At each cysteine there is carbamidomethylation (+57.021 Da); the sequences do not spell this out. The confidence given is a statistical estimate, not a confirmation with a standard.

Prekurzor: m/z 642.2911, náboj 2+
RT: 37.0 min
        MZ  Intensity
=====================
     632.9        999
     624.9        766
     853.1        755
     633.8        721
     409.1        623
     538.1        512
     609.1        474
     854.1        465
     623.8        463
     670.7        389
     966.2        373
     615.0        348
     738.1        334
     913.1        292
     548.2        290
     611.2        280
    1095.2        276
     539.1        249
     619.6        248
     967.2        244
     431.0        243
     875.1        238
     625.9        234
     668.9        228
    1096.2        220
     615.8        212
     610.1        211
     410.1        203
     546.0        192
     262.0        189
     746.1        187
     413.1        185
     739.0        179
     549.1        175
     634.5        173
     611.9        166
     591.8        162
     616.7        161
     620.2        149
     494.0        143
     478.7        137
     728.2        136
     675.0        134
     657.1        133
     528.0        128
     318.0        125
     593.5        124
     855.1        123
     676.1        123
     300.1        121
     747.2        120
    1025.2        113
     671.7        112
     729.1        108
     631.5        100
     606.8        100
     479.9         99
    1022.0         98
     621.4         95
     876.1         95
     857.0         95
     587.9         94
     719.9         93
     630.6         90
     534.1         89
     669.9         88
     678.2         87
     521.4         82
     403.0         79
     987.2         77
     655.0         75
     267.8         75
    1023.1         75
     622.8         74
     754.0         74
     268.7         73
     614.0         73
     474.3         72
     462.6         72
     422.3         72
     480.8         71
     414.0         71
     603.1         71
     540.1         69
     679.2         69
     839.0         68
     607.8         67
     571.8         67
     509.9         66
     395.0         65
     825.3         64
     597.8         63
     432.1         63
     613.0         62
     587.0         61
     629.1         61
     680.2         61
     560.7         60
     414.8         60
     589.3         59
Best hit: TSELDEAEFSR 0.99
Modifications: none; Monoisotopic mass: 1282.5677 Da; Neutral mass: 1282.568 Da
Fragment matches: y2 at 262.0, b3-18 at 300.1, b3 at 318.0, a4 at 403.0, y3 at 409.1, y3 isotope at 410.1, b4-18 at 413.1, b4-18 isotope at 414.0, b4 at 431.0, b4 isotope at 432.1, b5-18 at 528.0, y4 at 538.1, b5 at 546.0, y9^2+ at 548.2, y10^2+ at 591.8, y5 at 609.1, y5 isotope at 610.1, precursor-18^2+ at 632.9, b6-18 at 657.1, b6 at 675.0, b7-18 at 728.2, y6 at 738.1, y6 isotope at 739.0, b7 at 746.1, y7 at 853.1, y7 isotope at 854.1, b8 at 875.1, b8 isotope at 876.1, y8 at 966.2, y8 isotope at 967.2, y9 at 1095.2, y9 isotope at 1096.2

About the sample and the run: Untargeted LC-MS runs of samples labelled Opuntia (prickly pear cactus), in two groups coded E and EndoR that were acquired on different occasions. Digested with trypsin. MS/MS fragmentation: CID. Fragment masses are of low resolution, good to about 0.5 m/z.